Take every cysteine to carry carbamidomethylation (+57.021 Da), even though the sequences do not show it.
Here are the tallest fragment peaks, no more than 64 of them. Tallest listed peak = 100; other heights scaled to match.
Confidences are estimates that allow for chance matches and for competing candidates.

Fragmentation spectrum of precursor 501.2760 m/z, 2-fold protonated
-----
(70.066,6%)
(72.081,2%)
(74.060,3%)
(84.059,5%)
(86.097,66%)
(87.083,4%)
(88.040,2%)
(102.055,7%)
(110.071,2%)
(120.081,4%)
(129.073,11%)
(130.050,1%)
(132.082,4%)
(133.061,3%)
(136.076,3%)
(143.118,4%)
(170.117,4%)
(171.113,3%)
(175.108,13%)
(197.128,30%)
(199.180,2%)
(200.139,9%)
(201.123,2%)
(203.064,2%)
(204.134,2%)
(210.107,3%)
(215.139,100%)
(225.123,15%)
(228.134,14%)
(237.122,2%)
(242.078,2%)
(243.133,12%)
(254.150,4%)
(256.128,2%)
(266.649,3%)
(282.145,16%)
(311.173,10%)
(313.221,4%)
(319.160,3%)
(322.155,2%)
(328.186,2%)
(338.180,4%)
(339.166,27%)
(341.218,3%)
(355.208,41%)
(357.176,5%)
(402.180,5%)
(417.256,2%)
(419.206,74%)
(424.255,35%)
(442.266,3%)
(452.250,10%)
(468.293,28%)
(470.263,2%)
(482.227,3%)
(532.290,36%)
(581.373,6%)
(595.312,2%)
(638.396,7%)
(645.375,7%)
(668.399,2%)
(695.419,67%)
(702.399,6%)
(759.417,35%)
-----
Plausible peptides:
  EIGGIIPM(ox)R, confident
Theoretical neutral mass: 1000.5376 Da
Precursor error: -0.1 ppm
Matched intensity: 77%
Backbone bonds with an ion: 6 of 8
From protein: Mucin-2 (Muc2, Q80Z19)
Protein positions: 2946-2954
Annotation: a2 = 215.139; y3 = 419.206; y7-CH4SO = 695.419; Imm-L/I = 86.097; y3-CH4SO = 355.208; y4 = 532.290; y7 = 759.417; y4-CH4SO = 468.293; b4-H2O = 339.166; b3-H2O = 282.145; b2-H2O = 225.123; IGG internal = 228.134; b2 = 243.133; b5-H2O = 452.250; y6-CH4SO = 638.396; a1 = 102.055; y5 = 645.375; y5-CH4SO = 581.373; y6 = 702.399; Imm-P = 70.066; b4 = 357.176; y3-NH3 = 402.180; IG-CO internal = 143.118; a5 = 442.266; IGGI internal = 341.218; IG internal = 171.113; y4++ = 266.649; b5 = 470.263; y2 = 322.155

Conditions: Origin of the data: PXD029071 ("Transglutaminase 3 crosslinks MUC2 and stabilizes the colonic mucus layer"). The material is from Mus musculus. Conditions of this sample: strain: C57BL/6N; material: colonic mucus, MUC2 gel band; genotype: wild type. Cleaved with trypsin. Instrument: Q Exactive HF.